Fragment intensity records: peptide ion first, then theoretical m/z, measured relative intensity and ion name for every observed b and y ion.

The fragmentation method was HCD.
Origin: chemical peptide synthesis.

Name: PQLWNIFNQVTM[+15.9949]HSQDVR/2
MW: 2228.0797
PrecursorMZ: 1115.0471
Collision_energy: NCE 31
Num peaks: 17
175.119 320 y1
226.119 819 b2
274.187 999 y2
339.203 759 b3
517.273 90 y4
525.282 130 b4
604.305 360 y5
639.325 390 b5
741.364 360 y6
752.409 440 b6
899.477 70 b7
945.949 90 y15^2
989.447 460 y8
1002.491 120 y16^2
1088.515 120 y9
1330.617 210 y11
1477.685 450 y12

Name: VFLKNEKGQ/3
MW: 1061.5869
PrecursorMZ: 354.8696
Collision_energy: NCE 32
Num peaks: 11
147.076 340 y1
204.098 230 y2
247.144 60 b2
332.193 639 y3
352.190 539 y6^2
408.732 150 y7^2
461.235 290 y4
482.267 180 y8^2
575.278 979 y5
703.373 999 y6
816.457 100 y7

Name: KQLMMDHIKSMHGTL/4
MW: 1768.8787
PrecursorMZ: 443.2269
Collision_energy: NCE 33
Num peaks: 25
132.102 999 y1
233.150 114 y2
251.146 101 b4^2
257.161 152 b2
370.245 582 b3
374.180 25 b6^2
387.202 25 y7^2
442.710 202 b7^2
494.246 89 b12^3
499.252 63 b8^2
501.285 164 b4
505.249 51 y13^3
512.274 101 y9^2
513.253 215 b13^3
546.935 126 b14^3
569.787 164 y10^2
635.308 215 y11^2
645.302 76 y6
700.828 63 y12^2
747.353 164 b6
757.370 25 y13^2
773.397 139 y7
884.412 63 b7
886.482 51 y8
997.496 13 b8

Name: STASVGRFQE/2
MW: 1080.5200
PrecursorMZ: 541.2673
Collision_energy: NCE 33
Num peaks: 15
148.060 80 y1
189.087 330 b2
260.124 70 b3
347.156 90 b4
368.193 40 y6^2
423.187 40 y3
579.289 50 y4
636.310 979 y5
659.347 70 b7
735.378 490 y6
806.416 50 b8
822.410 999 y7
893.448 949 y8
934.474 50 b9
994.495 20 y9

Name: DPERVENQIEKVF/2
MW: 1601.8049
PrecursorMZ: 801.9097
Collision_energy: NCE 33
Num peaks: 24
166.086 214 y1
213.087 95 b2
265.155 226 y2
342.130 36 b3
393.250 547 y3
420.696 250 b7^2
484.725 701 b8^2
498.231 143 b4
522.292 190 y4
541.267 131 b9^2
597.299 131 b5
605.789 59 b10^2
631.349 24 y10^2
669.836 48 b11^2
719.370 844 b12^2
726.342 309 b6
744.396 678 y12^2
763.435 24 y6
840.385 250 b7
877.478 36 y7
968.443 844 b8
1081.527 619 b9
1210.570 999 b10
1338.665 119 b11

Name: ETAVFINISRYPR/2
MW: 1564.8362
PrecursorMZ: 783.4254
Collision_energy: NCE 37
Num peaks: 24
175.119 375 y1
231.098 250 b2
272.172 312 y2
302.135 937 b3
401.203 375 b4
435.235 250 y3
453.251 125 y7^2
509.793 125 y8^2
548.271 125 b5
583.327 250 y9^2
632.862 187 y10^2
661.356 437 b6
668.380 250 y11^2
678.368 125 y5
718.904 500 y12^2
775.398 187 b7
791.452 62 y6
888.483 999 b8
905.495 250 y7
1018.579 187 y8
1131.616 250 b10
1165.648 312 y9
1294.679 62 b11
1391.732 62 b12

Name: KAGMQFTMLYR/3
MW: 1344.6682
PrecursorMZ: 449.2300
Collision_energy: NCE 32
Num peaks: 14
175.119 270 y1
258.634 30 b5^2
291.657 10 y4^2
338.182 370 y2
382.692 20 b7^2
388.201 170 b4
451.266 729 y3
516.260 360 b5
582.307 999 y4
663.328 200 b6
683.354 609 y5
764.376 70 b7
830.423 160 y6
895.416 20 b8

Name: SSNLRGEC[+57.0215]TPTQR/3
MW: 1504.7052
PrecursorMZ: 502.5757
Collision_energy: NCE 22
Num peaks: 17
175.071 70 b2
251.143 256 y4^2
301.666 46 y5^2
372.685 70 b7^2
381.682 70 y6^2
404.225 46 y3
452.701 163 b8^2
501.278 999 y4
552.764 46 y9^2
602.326 70 y5
609.306 325 y10^2
666.328 813 y11^2
709.844 186 y12^2
744.363 70 b7
762.356 70 y6
904.394 46 b8
1005.442 70 b9

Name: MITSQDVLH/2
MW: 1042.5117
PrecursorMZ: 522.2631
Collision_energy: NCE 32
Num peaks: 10
156.077 480 y1
245.132 300 b2
269.161 350 y2
346.180 60 b3
368.229 80 y3
483.256 110 y4
611.315 130 y5
698.347 270 y6
799.394 999 y7
912.479 110 y8